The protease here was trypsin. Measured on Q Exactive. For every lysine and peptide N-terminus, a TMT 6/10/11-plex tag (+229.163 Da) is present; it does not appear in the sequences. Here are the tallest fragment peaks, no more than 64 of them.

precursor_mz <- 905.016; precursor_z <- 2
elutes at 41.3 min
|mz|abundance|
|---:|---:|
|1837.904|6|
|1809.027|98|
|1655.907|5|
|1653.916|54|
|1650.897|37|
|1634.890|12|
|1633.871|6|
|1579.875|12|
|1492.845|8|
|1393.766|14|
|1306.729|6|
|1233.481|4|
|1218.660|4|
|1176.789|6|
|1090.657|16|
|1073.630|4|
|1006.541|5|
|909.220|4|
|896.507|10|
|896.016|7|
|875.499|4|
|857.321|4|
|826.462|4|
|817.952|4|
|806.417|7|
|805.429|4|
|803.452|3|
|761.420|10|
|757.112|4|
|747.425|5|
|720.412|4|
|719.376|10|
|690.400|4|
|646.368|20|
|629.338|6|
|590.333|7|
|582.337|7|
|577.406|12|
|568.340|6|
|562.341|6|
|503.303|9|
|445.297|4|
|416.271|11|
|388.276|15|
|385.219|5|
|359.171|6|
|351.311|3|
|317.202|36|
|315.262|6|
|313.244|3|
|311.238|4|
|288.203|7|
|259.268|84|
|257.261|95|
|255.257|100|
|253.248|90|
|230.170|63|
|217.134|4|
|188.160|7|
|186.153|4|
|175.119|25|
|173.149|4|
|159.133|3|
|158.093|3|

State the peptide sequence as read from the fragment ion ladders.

For the precursor at m/z 905.016 in charge state 2+, the neutral mass is 1808.017 Da.

y series | from C-terminus | start H2O + H+ (19.018):
y1 175.119: +156.101 = R
y2 288.203: +113.084 = L/I
y ion 646.368: +358.165 = an unresolved gap
y ion 1090.657: +444.289 = a gap that could be K(+229.16) + S
y ion 1306.729: +216.072 = a gap that could be D + T, or E + S
y ion 1393.766: +87.037 = S
y ion 1492.845: +99.079 = V
Spacing between the final y ion and MH+: 316.18 = S with the terminal +229.16

b ladder, starting at 1.007 for a proton, read from the N-terminus:
b1 317.202: +316.195 = S with the terminal +229.16
b2 416.271: +99.069 = V
b3 503.303: +87.032 = S
b4 590.333: +87.030 = S
b5 719.376: +129.043 = E
b6 806.417: +87.041 = S

Between the cleavages of b 806.417 and y 646.368, by the precursor mass: 357.25 = K(+229.16)

The steps fix SVSSESK[gap 358.165]LR, where a mass stands for residues that they leave open. Mass does not tell L from I, so L stands for either.

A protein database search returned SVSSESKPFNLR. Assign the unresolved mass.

PFN weighs 358.164, for the gap of 358.165.
Total: 1808.020 Da calculated, 1808.017 Da from the precursor.

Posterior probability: 0.99
Annotation: y1 = 175.12; y2 = 288.20; y5 = 646.37; y7 = 1090.66; y9 = 1306.73; y10 = 1393.77; y11 = 1492.85; b1 = 317.20; b2 = 416.27; b3 = 503.30; b4 = 590.33; b5 = 719.38; b6 = 806.42; b7++ = 582.34; b10++ = 761.42; y1-NH3 = 158.09; y3-NH3 = 385.22; y5-NH3 = 629.34; y7-NH3 = 1073.63; a2 = 388.28; a4 = 562.34; prec-H2O++ = 896.02; prec-NH3++ = 896.51; prec = 1809.03; int(PFN) = 359.17; tag ion = 230.17